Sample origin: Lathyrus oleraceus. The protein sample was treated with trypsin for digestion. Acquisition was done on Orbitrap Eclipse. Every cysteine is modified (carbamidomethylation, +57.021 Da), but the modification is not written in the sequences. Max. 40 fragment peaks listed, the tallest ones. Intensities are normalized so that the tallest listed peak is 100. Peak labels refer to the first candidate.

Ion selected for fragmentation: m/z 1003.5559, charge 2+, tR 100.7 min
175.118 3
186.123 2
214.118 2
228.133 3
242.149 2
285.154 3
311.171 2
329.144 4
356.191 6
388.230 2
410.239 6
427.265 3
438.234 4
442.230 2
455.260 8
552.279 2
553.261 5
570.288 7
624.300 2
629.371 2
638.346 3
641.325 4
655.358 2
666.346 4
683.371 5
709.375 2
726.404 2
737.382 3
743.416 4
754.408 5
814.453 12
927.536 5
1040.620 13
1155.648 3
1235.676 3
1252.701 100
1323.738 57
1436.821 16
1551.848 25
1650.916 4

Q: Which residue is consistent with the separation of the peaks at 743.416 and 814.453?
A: Observed 71.037, residue mass 71.037, matched to alanine (A).

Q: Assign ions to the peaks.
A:
1252.701	y11
1323.738	y12
1551.848	y14
1436.821	y13
1040.620	y9
814.453	y7
455.260	b5
570.288	b6
356.191	b4
754.408	b8
927.536	y8
683.371	b7
553.261	b6-17
329.144	int(NVD)
438.234	b5-17
743.416	y6
666.346	b7-17
1650.916	y15
427.265	a5
1155.648	y10
1235.676	y11-17
175.118	y1
228.133	int(LN)
285.154	int(GLN)
737.382	b8-17
552.279	b6-18
214.118	int(NV)
442.230	int(LNVD)
388.230	y3
186.123	int(NV-28)
629.371	y5
242.149	b3

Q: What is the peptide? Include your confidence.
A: AGLNVDIAPDLIANQLNVR
Confidence in the match: 0.99

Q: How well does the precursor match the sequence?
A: The error is +0.8 ppm relative to the theoretical m/z of 1003.5551.